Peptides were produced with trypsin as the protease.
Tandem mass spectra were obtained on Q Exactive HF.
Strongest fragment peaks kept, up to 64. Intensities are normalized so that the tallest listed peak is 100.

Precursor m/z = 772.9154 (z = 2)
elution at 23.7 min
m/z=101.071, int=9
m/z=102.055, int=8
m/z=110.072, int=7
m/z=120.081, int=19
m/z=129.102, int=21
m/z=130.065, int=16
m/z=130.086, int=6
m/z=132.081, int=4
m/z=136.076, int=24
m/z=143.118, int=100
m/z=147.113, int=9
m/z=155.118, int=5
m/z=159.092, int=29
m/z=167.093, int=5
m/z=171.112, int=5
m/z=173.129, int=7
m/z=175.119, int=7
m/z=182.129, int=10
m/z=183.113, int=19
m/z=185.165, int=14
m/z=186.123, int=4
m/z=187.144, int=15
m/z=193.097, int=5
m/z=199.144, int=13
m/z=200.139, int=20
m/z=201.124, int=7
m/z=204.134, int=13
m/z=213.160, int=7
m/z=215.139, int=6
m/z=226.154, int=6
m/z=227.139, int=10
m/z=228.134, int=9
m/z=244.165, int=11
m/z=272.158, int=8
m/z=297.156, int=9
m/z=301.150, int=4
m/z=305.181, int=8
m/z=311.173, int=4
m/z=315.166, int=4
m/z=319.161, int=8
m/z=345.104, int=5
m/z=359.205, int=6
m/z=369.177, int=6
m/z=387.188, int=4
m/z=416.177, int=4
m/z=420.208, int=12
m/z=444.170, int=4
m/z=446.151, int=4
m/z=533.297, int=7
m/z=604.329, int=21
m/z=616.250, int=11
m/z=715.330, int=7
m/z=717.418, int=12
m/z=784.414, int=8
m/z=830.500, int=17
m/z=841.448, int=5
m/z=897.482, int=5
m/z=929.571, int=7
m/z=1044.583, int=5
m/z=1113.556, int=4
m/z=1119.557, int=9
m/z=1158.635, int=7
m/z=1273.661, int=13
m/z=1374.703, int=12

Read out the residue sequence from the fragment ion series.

Since the precursor at m/z 772.9154 has charge 2+, its neutral mass is 1543.816 Da.

y ladder from the C-terminus, baseline water + proton = 19.018:
y1 147.113: +128.095 = K
y3 305.181: +158.068 = a gap that fits A + S, or G + T (order open)
y4 420.208: +115.027 = D
y5 533.297: +113.089 = L/I
y6 604.329: +71.032 = A
y7 717.418: +113.089 = L/I
y8 830.500: +113.082 = L/I
y9 929.571: +99.071 = V
y10 1044.583: +115.012 = D
y11 1158.635: +114.052 = N
y12 1273.661: +115.026 = D
y13 1374.703: +101.042 = T
Step from the last y ion to MH+: 170.12 = L/I with the terminal +57.02

b series read N-terminus first; origin at a proton (1.007):
b1 171.112: +170.105 = L/I with the terminal +57.02
b2 272.158: +101.046 = T
b3 387.188: +115.030 = D
b5 616.250: +229.062 = a gap that fits D + N (order open)
b6 715.330: +99.080 = V

Together the steps give [+57.0215]-LTDNDVLLALD{158.068}K, with each open stretch written as its mass. L is written for L/I.

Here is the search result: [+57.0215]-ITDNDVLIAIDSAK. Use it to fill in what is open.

SA weighs 158.069, for the gap of 158.068.
Calculated mass 1543.809 Da; observed 1543.816 Da.

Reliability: fairly high
Ion assignments: 147.113: y1, 305.181: y3, 420.208: y4, 533.297: y5, 604.329: y6, 717.418: y7, 359.205: y7 2+, 830.500: y8, 929.571: y9, 1044.583: y10, 1158.635: y11, 1273.661: y12, 1374.703: y13, 171.112: b1, 272.158: b2, 387.188: b3, 616.250: b5, 715.330: b6, 129.102: y1-H2O, 130.086: y1-NH3, 200.139: y2-H2O, 201.124: y2-NH3, 369.177: b3-H2O, 143.118: a1, 244.165: a2, 185.165: internal-VL-CO, 213.160: internal-VL, 345.104: internal-DND, 444.170: internal-DNDV, 446.151: internal-TDND